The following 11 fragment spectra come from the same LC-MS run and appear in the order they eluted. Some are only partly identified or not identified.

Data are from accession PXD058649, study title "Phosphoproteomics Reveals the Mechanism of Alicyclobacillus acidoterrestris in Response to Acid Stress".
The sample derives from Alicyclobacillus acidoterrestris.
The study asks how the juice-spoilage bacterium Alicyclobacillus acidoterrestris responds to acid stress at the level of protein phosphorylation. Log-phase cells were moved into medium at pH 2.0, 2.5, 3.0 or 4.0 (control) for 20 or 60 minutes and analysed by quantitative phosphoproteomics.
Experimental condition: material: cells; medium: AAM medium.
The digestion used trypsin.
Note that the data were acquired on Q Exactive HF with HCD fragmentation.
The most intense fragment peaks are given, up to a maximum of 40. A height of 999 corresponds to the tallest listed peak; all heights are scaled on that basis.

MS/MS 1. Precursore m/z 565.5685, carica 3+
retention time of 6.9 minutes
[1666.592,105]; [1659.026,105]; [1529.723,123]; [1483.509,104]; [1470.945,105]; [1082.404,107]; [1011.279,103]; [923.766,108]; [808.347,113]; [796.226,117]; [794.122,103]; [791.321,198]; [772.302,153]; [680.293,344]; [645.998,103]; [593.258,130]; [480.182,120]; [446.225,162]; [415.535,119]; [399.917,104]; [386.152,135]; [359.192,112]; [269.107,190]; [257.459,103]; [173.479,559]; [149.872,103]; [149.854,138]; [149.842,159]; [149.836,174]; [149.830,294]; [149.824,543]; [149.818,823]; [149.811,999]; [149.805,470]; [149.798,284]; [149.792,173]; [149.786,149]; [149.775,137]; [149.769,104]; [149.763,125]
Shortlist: {"MHTNSGSGNQSM[Oxidation]SPDK at M+1": "strong, 90%"}
Elemental formula: C64H104N22O28S2
Organism: Alicyclobacillus acidoterrestris
Peak assignments: 269.107 [b2], 359.192 [y3], 446.225 [y4], 593.258 [y5], 680.293 [y6], 772.302 [b8], 791.321 [y7-NH3], 808.347 [y7]

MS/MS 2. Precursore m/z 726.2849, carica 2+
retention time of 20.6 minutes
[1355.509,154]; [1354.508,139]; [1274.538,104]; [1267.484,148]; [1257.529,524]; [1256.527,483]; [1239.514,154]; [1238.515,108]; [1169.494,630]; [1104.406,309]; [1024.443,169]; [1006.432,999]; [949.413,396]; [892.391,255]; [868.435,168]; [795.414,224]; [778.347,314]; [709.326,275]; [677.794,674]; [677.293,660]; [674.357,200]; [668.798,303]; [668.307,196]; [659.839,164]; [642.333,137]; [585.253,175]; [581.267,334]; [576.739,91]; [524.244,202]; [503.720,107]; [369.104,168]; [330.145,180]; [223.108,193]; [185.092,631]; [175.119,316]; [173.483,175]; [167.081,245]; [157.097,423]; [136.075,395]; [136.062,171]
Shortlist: {"PSYGGNS[Phospho]QGGYER": "very strong, 99%"}
Elemental formula: C57H83N18O25P
Organism: Alicyclobacillus acidoterrestris
Peak assignments: 136.075 [Y immonium], 157.097 [a2], 167.081 [b2-H2O], 175.119 [y1], 185.092 [b2], 330.145 [b3-H2O], 503.720 [y10-H3PO4++], 524.244 [y4], 581.267 [y5], 585.253 [y11-H3PO4++], 677.293 [precursor-H3PO4++], 677.794 [precursor-H3PO4++ isotope], 709.326 [y6], 778.347 [y7-H3PO4], 892.391 [y8-H3PO4], 949.413 [y9-H3PO4], 1006.432 [y10-H3PO4], 1104.406 [y10], 1169.494 [y11-H3PO4], 1256.527 [y12-H3PO4], 1257.529 [y12-H3PO4 isotope], 1267.484 [y11], 1354.508 [y12], 1355.509 [y12 isotope]

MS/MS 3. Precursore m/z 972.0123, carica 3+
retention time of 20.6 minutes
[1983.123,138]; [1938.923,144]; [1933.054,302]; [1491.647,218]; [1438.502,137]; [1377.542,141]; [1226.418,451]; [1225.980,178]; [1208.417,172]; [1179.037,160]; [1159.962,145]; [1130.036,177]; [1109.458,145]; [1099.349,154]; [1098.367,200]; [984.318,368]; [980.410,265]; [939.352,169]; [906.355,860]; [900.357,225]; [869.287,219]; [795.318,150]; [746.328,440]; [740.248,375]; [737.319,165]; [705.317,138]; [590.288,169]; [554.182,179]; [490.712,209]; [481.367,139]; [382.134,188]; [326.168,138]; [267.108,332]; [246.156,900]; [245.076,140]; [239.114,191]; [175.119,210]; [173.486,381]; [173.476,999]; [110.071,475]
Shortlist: {"HEDGDADEDNQPDGLES[Phospho]S[Phospho]HDQTDAR at M+1": "very strong, 99%"}
Elemental formula: C106H159N35O58P2
Organism: Alicyclobacillus acidoterrestris
Peak assignments: 110.071 [H immonium], 175.119 [y1], 239.114 [a2], 245.076 [int(ED)], 246.156 [y2], 267.108 [b2], 382.134 [b3], 554.182 [b5], 590.288 [y5], 705.317 [y6], 740.248 [b7], 795.318 [y14-H3PO4++], 869.287 [b8], 984.318 [b9], 1098.367 [b10], 1208.417 [b11-H2O], 1226.418 [b11], 1377.542 [y12-H3PO4], 1438.502 [b13]

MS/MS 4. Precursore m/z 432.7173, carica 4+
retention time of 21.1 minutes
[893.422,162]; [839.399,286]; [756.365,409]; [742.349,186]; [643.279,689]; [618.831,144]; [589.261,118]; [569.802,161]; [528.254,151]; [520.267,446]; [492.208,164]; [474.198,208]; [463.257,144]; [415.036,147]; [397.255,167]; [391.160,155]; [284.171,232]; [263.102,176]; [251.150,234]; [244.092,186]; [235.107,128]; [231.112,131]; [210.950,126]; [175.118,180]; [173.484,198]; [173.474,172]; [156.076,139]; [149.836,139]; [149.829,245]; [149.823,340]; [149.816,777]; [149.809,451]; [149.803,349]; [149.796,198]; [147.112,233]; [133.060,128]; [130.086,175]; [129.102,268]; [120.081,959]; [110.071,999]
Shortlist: {"FDQTPVDGRQADIHK at M+1": "very strong, 99%"}
Elemental formula: C74H115N23O25
Organism: Alicyclobacillus acidoterrestris
Peak assignments: 110.071 [H immonium], 120.081 [F immonium], 129.102 [y1-H2O], 130.086 [y1-NH3], 147.112 [y1], 235.107 [a2], 263.102 [b2], 284.171 [y2], 391.160 [b3], 397.255 [y3], 474.198 [b4-H2O], 492.208 [b4], 520.267 [y9++], 569.802 [y10++], 589.261 [b5]

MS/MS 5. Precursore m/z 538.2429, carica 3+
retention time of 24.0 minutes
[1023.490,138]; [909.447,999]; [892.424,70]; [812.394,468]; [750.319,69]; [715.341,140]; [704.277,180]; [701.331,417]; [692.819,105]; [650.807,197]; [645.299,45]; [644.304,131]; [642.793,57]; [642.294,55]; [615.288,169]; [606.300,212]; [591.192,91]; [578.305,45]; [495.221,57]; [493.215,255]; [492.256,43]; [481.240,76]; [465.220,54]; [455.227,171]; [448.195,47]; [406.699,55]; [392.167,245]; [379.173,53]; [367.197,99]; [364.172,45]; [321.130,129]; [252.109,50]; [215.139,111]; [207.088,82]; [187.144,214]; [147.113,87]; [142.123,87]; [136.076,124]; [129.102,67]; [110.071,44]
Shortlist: {"ITAS[Phospho]HNPPAYNGYK": "very strong, 99%"}
Elemental formula: C69H102N19O24P
Organism: Alicyclobacillus acidoterrestris
Peak assignments: 110.071 [H immonium], 129.102 [y1-H2O], 136.076 [Y immonium], 147.113 [y1], 187.144 [a2], 215.139 [b2], 252.109 [int(HN)], 367.197 [y3], 392.167 [b7-H2O++], 406.699 [y7++], 455.227 [y8++], 481.240 [y4], 492.256 [b5-H3PO4], 606.300 [b6-H3PO4], 615.288 [y11-H3PO4++], 644.304 [y5], 650.807 [y12-H3PO4++], 701.331 [y13-H3PO4++], 704.277 [b6], 715.341 [y6], 750.319 [y13++], 812.394 [y7], 892.424 [y8-NH3], 909.447 [y8], 1023.490 [y9]

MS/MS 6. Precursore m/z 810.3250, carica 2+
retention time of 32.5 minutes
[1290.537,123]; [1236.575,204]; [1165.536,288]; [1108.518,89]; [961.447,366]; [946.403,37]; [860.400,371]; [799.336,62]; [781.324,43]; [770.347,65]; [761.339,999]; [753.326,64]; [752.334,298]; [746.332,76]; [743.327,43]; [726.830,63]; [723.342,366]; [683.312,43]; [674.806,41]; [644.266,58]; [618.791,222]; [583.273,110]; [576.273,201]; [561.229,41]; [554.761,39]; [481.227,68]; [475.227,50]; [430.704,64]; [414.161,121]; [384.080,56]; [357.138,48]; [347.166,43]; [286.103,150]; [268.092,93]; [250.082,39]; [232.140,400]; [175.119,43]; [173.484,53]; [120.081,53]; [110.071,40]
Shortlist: {"S[Phospho]SEAGFTHFTQDGR": "strong, 85%", "SS[Phospho]EAGFTHFTQDGR": "very weak, 15%"}
Localization is not certain.
Elemental formula: C65H95N20O27P
Organism: Alicyclobacillus acidoterrestris
Peak assignments, assuming the first: 110.071 [H immonium], 120.081 [F immonium], 175.119 [y1], 232.140 [y2], 286.103 [b3-H3PO4], 347.166 [y3], 357.138 [b4-H3PO4], 384.080 [b3], 414.161 [b5-H3PO4], 430.704 [y7++], 475.227 [y4], 481.227 [y8++], 554.761 [y9++], 561.229 [b6-H3PO4], 576.273 [y5], 583.273 [y10++], 618.791 [y11++], 674.806 [y12-NH3++], 683.312 [y12++], 723.342 [y6], 726.830 [y13++], 761.339 [precursor-H3PO4++], 799.336 [b8-H3PO4], 860.400 [y7], 946.403 [b9-H3PO4], 961.447 [y8], 1108.518 [y9], 1165.536 [y10], 1236.575 [y11], 1290.537 [b12-H3PO4]

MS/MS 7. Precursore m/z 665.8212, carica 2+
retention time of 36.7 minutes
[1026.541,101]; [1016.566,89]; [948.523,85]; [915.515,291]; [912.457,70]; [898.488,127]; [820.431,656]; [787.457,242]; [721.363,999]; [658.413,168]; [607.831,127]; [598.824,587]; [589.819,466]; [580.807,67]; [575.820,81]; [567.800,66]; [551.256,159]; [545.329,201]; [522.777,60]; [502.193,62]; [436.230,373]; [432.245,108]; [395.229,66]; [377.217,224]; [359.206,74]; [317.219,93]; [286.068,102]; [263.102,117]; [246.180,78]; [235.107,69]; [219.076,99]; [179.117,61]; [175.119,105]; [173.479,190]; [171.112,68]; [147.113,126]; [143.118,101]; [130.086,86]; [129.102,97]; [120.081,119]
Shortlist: {"MT[Phospho]TQEILDAVK at M+2": "strong, 90%"}
Elemental formula: C53H94N13O22PS
Organism: Alicyclobacillus acidoterrestris
Peak assignments: 129.102 [y1-H2O], 130.086 [y1-NH3], 147.113 [y1], 246.180 [y2], 317.219 [y3], 432.245 [y4], 545.329 [y5], 658.413 [y6], 787.457 [y7], 898.488 [y8-NH3], 915.515 [y8], 1016.566 [y9]

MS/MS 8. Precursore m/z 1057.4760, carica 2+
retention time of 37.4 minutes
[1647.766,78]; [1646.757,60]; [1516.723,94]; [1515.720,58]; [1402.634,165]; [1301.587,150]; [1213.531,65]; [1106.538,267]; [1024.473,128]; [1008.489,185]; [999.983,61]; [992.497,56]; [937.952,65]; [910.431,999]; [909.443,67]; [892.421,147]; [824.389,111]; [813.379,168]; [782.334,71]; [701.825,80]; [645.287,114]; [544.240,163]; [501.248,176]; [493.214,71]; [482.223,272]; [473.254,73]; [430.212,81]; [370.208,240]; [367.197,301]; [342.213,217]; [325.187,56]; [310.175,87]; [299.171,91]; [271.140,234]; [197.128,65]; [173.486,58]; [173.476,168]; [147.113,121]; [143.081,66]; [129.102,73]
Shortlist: {"AAAGVMIT[Phospho]ASHNPPAYN[Deamidated]GYK": "strong, 90%"}
Elemental formula: C90H137N24O31PS
Organism: Alicyclobacillus acidoterrestris
Peak assignments: 129.102 [y1-H2O], 143.081 [b2], 147.113 [y1], 271.140 [b4], 299.171 [int(AAGV)], 310.175 [y2], 342.213 [a5], 367.197 [y3], 370.208 [b5], 473.254 [a6], 482.223 [y4], 501.248 [b6], 544.240 [int(PPAYN[Deamidated])], 645.287 [y5], 701.825 [y13-H3PO4++], 813.379 [y7], 910.431 [y8], 992.497 [b11-H3PO4], 1008.489 [precursor-H3PO4++], 1024.473 [y9], 1106.538 [b12-H3PO4], 1402.634 [y13-H3PO4], 1515.720 [y14-H3PO4], 1516.723 [y14-H3PO4 isotope], 1646.757 [y15-H3PO4], 1647.766 [y15-H3PO4 isotope]

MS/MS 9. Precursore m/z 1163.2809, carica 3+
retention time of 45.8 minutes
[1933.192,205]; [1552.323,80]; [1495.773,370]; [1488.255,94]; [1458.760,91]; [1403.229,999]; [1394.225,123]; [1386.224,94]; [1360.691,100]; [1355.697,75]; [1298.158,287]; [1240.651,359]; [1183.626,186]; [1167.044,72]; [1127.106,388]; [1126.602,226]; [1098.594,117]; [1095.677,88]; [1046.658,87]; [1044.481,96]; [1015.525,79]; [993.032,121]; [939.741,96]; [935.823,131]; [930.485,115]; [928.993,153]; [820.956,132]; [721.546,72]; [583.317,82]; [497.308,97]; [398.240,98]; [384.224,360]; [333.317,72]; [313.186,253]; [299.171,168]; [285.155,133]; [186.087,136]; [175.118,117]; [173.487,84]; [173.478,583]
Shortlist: {"VVNALGQPLDNNGPIQTDTYRPVESPAPGVIVR at M+1": "strong, 90%"}
Elemental formula: C153H248N44O49
Organism: Alicyclobacillus acidoterrestris
Peak assignments: 175.118 [y1], 186.087 [int(NA)], 285.155 [int(VNA)], 299.171 [int(NAL)], 313.186 [b3], 384.224 [b4], 398.240 [int(VNAL)], 497.308 [b5], 820.956 [y15++], 928.993 [y17++], 993.032 [y18++], 1126.602 [y21++], 1127.106 [y21++ isotope], 1183.626 [y22++], 1240.651 [y23++], 1298.158 [y24++], 1394.225 [y26-H2O++], 1403.229 [y26++], 1458.760 [y27-NH3++], 1495.773 [y28++], 1552.323 [y29++]

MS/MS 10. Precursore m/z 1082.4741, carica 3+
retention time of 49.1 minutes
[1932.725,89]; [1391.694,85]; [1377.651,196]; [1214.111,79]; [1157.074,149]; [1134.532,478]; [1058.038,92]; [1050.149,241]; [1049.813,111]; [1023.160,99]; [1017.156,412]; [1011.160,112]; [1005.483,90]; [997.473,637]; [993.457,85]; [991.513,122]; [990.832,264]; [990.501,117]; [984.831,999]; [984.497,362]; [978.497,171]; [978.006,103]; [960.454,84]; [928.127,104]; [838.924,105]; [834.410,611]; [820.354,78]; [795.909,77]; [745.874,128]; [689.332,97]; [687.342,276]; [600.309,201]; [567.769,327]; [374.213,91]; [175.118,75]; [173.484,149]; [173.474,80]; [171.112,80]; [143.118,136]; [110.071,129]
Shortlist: {"AVT[Phospho]GNT[Phospho]ITDRQAT[Phospho]SVLGSVHYFSPEQAR": "very weak, 35%", "AVT[Phospho]GNTIT[Phospho]DRQAT[Phospho]SVLGSVHYFSPEQAR": "very weak, 20%", "AVTGNT[Phospho]IT[Phospho]DRQAT[Phospho]SVLGSVHYFSPEQAR": "very weak, 15%", "AVT[Phospho]GNT[Phospho]ITDRQATS[Phospho]VLGSVHYFSPEQAR": "very weak, 5%"}
Localization is not certain.
Peak assignments, assuming the first: 110.071 [H immonium], 143.118 [a2], 171.112 [b2], 175.118 [y1], 374.213 [y3], 567.769 [y9++], 600.309 [y5], 687.342 [y6], 689.332 [y12++], 745.874 [y13++], 820.354 [b8-H3PO4], 834.410 [y7], 838.924 [y15++], 997.473 [y8], 1049.813 [precursor-H3PO4+++], 1050.149 [precursor-H3PO4+++ isotope], 1058.038 [y19-H3PO4++], 1134.532 [y9], 1377.651 [y12]

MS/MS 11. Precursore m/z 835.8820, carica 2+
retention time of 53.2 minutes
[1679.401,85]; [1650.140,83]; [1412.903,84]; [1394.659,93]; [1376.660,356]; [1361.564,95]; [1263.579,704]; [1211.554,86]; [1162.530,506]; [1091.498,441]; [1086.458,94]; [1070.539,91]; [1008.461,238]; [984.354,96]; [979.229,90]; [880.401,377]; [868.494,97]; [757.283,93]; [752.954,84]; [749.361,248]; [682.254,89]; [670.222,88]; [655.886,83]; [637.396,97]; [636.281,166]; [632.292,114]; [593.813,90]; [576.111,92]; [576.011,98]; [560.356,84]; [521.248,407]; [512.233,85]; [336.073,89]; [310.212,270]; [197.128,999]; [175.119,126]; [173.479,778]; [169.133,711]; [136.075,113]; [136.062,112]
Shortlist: {"PVITAT[Phospho]QMLDSMQR": "very strong, 99%"}
Elemental formula: C66H116N19O25PS2
Organism: Alicyclobacillus acidoterrestris
Peak assignments: 169.133 [a2], 175.119 [y1], 197.128 [b2], 310.212 [b3], 521.248 [y4], 632.292 [y11-H3PO4++], 636.281 [y5], 749.361 [y6], 880.401 [y7], 1008.461 [y8], 1091.498 [y9-H3PO4], 1162.530 [y10-H3PO4], 1263.579 [y11-H3PO4], 1361.564 [y11], 1376.660 [y12-H3PO4]